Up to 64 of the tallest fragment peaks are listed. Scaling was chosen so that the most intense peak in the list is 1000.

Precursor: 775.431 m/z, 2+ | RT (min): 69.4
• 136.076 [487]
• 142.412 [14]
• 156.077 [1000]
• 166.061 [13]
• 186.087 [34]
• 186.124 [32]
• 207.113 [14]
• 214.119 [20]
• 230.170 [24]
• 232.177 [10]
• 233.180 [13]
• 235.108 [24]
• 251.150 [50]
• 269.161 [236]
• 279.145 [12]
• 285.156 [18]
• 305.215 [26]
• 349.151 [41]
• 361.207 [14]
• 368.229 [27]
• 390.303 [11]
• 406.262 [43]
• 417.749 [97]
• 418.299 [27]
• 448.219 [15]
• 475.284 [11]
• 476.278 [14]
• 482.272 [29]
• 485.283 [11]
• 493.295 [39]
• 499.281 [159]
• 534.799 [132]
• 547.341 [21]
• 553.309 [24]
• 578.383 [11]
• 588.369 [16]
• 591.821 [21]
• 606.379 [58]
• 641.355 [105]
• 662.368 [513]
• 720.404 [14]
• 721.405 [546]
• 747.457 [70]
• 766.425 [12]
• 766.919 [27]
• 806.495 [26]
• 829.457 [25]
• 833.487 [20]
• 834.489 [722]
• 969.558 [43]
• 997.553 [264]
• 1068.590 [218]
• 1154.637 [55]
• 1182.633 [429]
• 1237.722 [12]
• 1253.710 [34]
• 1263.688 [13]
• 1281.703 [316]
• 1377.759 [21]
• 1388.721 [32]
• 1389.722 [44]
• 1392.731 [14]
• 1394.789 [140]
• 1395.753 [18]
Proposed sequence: [TMTpro]-TSLDLYANVIH
Match confidence: 99%
Runners-up: none
Modifications: a TMTpro tag on the N-terminus; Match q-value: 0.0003; Observed mass: 1548.847 Da; Order taken from the database: none
Fragment assignments: {"136.076": "Y immonium", "156.077": "y1", "186.087": "int. AN", "186.124": "int. NV-CO", "207.113": "int. YA-CO", "214.119": "int. NV", "235.108": "int. YA", "251.150": "y2-H2O", "269.161": "y2", "285.156": "int. ANV", "305.215": "tag ion", "349.151": "int. YAN", "368.229": "y3", "406.262": "b1", "448.219": "int. YANV", "475.284": "b2-H2O", "482.272": "y4", "493.295": "b2", "553.309": "y5", "578.383": "a3", "588.369": "b3-H2O", "606.379": "b3", "721.405": "b4", "766.425": "parent-H2O^2+", "766.919": "parent-NH3^2+", "806.495": "a5", "829.457": "y7", "834.489": "b5", "969.558": "a6", "997.553": "b6", "1068.590": "b7", "1154.637": "a8", "1182.633": "b8", "1253.710": "a9", "1263.688": "b9-H2O", "1281.703": "b9", "1377.759": "b10-NH3", "1394.789": "b10"}

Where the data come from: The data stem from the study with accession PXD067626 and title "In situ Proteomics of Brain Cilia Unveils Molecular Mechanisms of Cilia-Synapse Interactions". The biological source of the sample is Mus musculus. Digestion was done with trypsin. Fragmentation technique: HCD.